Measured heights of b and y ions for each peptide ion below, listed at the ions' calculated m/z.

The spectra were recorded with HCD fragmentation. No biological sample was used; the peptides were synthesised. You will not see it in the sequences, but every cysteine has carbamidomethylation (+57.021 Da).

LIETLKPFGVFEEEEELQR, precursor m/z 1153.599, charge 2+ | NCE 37
<mz>175.119</mz><i>15</i> = y(1)
<mz>227.175</mz><i>75</i> = b(2)
<mz>303.178</mz><i>4</i> = y(2)
<mz>356.218</mz><i>24</i> = b(3)
<mz>416.262</mz><i>15</i> = y(3)
<mz>457.266</mz><i>30</i> = b(4)
<mz>545.304</mz><i>14</i> = y(4)
<mz>674.347</mz><i>13</i> = y(5)
<mz>795.497</mz><i>3</i> = b(7)
<mz>803.389</mz><i>12</i> = y(6)
<mz>804.881</mz><i>2</i> = y(13)^2
<mz>868.928</mz><i>5</i> = y(14)^2
<mz>932.432</mz><i>14</i> = y(7)
<mz>1061.475</mz><i>7</i> = y(8)
<mz>1208.543</mz><i>13</i> = y(9)
<mz>1307.611</mz><i>5</i> = y(10)
<mz>1364.633</mz><i>13</i> = y(11)
<mz>1511.701</mz><i>9</i> = y(12)
<mz>1608.754</mz><i>100</i> = y(13)
<mz>1736.849</mz><i>9</i> = y(14)
<mz>1849.933</mz><i>2</i> = y(15)

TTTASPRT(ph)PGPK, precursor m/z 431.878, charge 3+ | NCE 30
<mz>147.113</mz><i>5</i> = y(1)
<mz>203.103</mz><i>25</i> = b(2)
<mz>244.166</mz><i>24</i> = y(2)
<mz>301.187</mz><i>7</i> = y(3)
<mz>398.240</mz><i>100</i> = y(4)
<mz>416.707</mz><i>11</i> = y(7)^2
<mz>460.223</mz><i>15</i> = y(8)^2
<mz>495.742</mz><i>18</i> = y(9)^2
<mz>546.266</mz><i>60</i> = y(10)^2
<mz>596.790</mz><i>17</i> = y(11)^2
<mz>832.408</mz><i>7</i> = y(7)
<mz>919.440</mz><i>5</i> = y(8)
<mz>990.477</mz><i>2</i> = y(9)

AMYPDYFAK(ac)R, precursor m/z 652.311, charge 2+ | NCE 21
<mz>175.119</mz><i>2</i> = y(1)
<mz>203.085</mz><i>26</i> = b(2)
<mz>345.224</mz><i>1</i> = y(2)
<mz>366.148</mz><i>26</i> = b(3)
<mz>416.262</mz><i>3</i> = y(3)
<mz>469.740</mz><i>79</i> = y(7)^2
<mz>551.272</mz><i>100</i> = y(8)^2
<mz>563.330</mz><i>7</i> = y(4)
<mz>616.792</mz><i>1</i> = y(9)^2
<mz>726.393</mz><i>6</i> = y(5)
<mz>741.291</mz><i>2</i> = b(6)
<mz>841.420</mz><i>6</i> = y(6)
<mz>888.360</mz><i>1</i> = b(7)
<mz>938.473</mz><i>98</i> = y(7)
<mz>1101.536</mz><i>14</i> = y(8)

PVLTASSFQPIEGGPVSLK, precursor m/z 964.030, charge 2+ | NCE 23
<mz>147.113</mz><i>6</i> = y(1)
<mz>197.128</mz><i>13</i> = b(2)
<mz>260.197</mz><i>6</i> = y(2)
<mz>310.213</mz><i>13</i> = b(3)
<mz>347.229</mz><i>18</i> = y(3)
<mz>411.260</mz><i>6</i> = b(4)
<mz>482.297</mz><i>19</i> = b(5)
<mz>543.350</mz><i>4</i> = y(5)
<mz>569.329</mz><i>15</i> = b(6)
<mz>600.372</mz><i>5</i> = y(6)
<mz>656.361</mz><i>5</i> = b(7)
<mz>657.393</mz><i>23</i> = y(7)
<mz>786.436</mz><i>12</i> = y(8)
<mz>803.430</mz><i>12</i> = b(8)
<mz>865.970</mz><i>14</i> = y(17)^2
<mz>931.488</mz><i>69</i> = b(9)
<mz>996.572</mz><i>100</i> = y(10)
<mz>1124.631</mz><i>41</i> = y(11)
<mz>1141.625</mz><i>5</i> = b(11)
<mz>1270.668</mz><i>5</i> = b(12)
<mz>1271.699</mz><i>18</i> = y(12)
<mz>1358.731</mz><i>14</i> = y(13)
<mz>1445.763</mz><i>17</i> = y(14)
<mz>1516.801</mz><i>4</i> = y(15)

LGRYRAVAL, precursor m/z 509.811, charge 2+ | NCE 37
<mz>132.102</mz><i>12</i> = y(1)
<mz>171.113</mz><i>4</i> = b(2)
<mz>203.139</mz><i>11</i> = y(2)
<mz>323.693</mz><i>10</i> = b(5)^2
<mz>327.214</mz><i>3</i> = b(3)
<mz>359.211</mz><i>4</i> = b(6)^2
<mz>408.746</mz><i>5</i> = b(7)^2
<mz>424.759</mz><i>1</i> = y(7)^2
<mz>444.264</mz><i>4</i> = b(8)^2
<mz>453.269</mz><i>100</i> = y(8)^2
<mz>490.277</mz><i>1</i> = b(4)
<mz>529.346</mz><i>2</i> = y(5)
<mz>692.409</mz><i>8</i> = y(6)